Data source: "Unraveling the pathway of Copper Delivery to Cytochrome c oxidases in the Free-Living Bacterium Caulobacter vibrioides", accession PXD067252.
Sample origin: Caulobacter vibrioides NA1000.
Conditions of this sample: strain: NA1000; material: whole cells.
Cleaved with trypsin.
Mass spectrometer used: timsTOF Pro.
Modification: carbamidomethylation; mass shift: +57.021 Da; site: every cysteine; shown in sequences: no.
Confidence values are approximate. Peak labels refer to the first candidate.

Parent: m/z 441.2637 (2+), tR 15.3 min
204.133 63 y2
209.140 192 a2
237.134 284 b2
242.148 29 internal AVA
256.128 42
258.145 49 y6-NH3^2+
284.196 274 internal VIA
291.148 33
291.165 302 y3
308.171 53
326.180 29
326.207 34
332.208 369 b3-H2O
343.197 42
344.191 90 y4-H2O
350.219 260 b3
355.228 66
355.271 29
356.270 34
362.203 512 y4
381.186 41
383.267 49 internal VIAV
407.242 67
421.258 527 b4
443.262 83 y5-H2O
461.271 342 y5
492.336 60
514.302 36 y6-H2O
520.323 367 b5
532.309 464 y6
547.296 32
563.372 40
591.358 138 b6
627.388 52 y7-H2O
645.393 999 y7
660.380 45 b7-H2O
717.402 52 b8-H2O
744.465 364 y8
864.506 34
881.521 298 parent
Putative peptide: HVIAVASGK
Estimated probability: 99%
Modified residues: none
Calculated mass: 880.5131 Da
Share of listed intensity explained: 91%
Backbone bonds with an ion: 7 of 8
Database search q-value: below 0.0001
Protein: Iron-sulfur cluster carrier protein (CCNA_02180, A0A0H3CBE0)
Protein's organism: Caulobacter vibrioides
Residues the ladder does not order: G8-K9